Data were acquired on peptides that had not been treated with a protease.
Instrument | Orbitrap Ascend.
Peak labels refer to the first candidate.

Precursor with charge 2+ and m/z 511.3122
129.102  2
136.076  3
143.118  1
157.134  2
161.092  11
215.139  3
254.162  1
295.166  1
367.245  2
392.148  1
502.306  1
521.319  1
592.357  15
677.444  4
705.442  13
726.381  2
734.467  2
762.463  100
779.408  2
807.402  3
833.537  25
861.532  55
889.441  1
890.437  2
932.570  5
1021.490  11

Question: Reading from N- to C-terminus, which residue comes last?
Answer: Alanine, written A.

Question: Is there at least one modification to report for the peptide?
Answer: None to report.

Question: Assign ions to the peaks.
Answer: 161.092 -> y_2, 254.162 -> b_2, 367.245 -> b_3, 502.306 -> parent-H2O 2+, 521.319 -> b_5, 592.357 -> b_6, 677.444 -> a_7, 705.442 -> b_7, 734.467 -> a_8, 762.463 -> b_8, 833.537 -> a_9, 861.532 -> b_9, 932.570 -> b_10

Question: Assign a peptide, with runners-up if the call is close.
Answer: RPLPGALGVAA (prob. 99%)

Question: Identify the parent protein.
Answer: Transmembrane 9 superfamily member 3 (TM9SF3, Q9HD45), residues 2 to 12.

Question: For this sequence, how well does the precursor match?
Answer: The mass error is +1.8 ppm, as the calculated m/z is 511.3113.

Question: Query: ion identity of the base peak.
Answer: At m/z 762.463: b_8, corresponding to the first 8 residues (RPLPGALG), charge 1+.

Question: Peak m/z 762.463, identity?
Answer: Ion b_8 is the peak at m/z 762.463: the first 8 residues (RPLPGALG), charge 1+.